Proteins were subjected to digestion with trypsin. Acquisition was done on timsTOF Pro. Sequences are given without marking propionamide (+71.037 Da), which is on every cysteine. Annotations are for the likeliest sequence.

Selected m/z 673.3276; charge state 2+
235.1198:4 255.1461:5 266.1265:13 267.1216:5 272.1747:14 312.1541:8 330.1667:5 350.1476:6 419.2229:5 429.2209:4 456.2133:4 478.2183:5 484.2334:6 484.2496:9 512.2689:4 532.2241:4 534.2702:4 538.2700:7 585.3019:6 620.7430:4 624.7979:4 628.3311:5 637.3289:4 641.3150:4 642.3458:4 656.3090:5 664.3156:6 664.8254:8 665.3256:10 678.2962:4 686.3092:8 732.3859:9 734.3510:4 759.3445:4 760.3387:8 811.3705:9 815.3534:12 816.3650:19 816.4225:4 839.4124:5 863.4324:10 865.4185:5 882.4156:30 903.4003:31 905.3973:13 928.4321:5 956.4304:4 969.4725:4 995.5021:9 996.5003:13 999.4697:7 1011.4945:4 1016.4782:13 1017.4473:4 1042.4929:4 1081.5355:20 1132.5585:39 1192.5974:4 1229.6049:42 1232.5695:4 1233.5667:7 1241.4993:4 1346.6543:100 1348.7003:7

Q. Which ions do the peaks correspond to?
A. 272.1747 y2+ +PR, 484.2496 y4+ +PD, 585.3019 y5+ +T, 759.3445 y6+ +C, 816.3650 y7+ +G, 903.4003 y8+ +S, 1016.4782 y9+ +L, 1232.5695 y11+ +SE, 330.1667 b3+ +ISE, 255.1461 y2-NH3+, 999.4697 y9-NH3+, 312.1541 b3-H2O+, 512.2689 b5-H2O+, 664.3156 precursor-H2O++

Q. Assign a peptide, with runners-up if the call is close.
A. ISELSGCTPDPR
Probability: 99%
Alternatives: none
Likely co-fragmented peptide: DPHLACVAYER [z=2] - 350.1476 b3+, 534.2702 b5+, 637.3289 y5+, 882.4156 y7+, 995.5021 y8+, 1132.5585 y9+, 1229.6049 y10+